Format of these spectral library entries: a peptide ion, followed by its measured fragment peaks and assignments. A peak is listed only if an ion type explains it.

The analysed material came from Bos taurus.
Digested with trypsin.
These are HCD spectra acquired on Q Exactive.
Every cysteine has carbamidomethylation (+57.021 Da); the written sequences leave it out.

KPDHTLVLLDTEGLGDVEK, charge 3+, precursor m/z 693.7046
147.113[0.575] y_1
346.690[0.248] b_6^2
396.224[0.341] b_7^2
452.769[0.523] b_8^2
509.306[0.227] b_9^2
547.273[0.389] y_5
566.821[0.389] b_10^2
608.336[0.198] b_11-18^2
685.375[0.342] y_13-18^2
717.375[1.000] y_7
791.445[0.509] b_7
846.419[0.336] y_8
904.531[0.519] b_8
947.473[0.464] y_9
1062.500[0.739] y_10
1175.580[0.279] y_11
Certainty: 99%

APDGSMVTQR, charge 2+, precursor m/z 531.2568
141.102[0.250] a_2
169.097[0.159] b_2
175.119[0.181] y_1
183.113[0.101] int VT-18
185.092[0.079] int PD-28
201.123[0.127] int VT
213.087[0.292] int PD
270.110[0.089] int PDG
284.125[0.120] b_3
387.195[0.057] y_3-17
404.225[0.208] y_3
486.732[0.146] y_9-18^2
488.182[0.042] int PDGSM
495.737[1.000] y_9^2
503.294[0.244] y_4
522.256[0.299] precursor-18^2
634.334[0.239] y_5
721.368[0.140] y_6
778.389[0.542] y_7
875.408[0.046] y_8-18
893.416[0.981] y_8
990.468[0.063] y_9
Certainty: 99%

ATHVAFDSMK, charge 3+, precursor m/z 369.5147
147.113[1.000] y_1
278.153[0.140] y_2
310.148[0.371] b_3
338.184[0.115] int THV
365.185[0.409] y_3
409.219[0.270] b_4
627.280[0.151] y_5
698.319[0.171] y_6
797.388[0.279] y_7
Certainty: 99%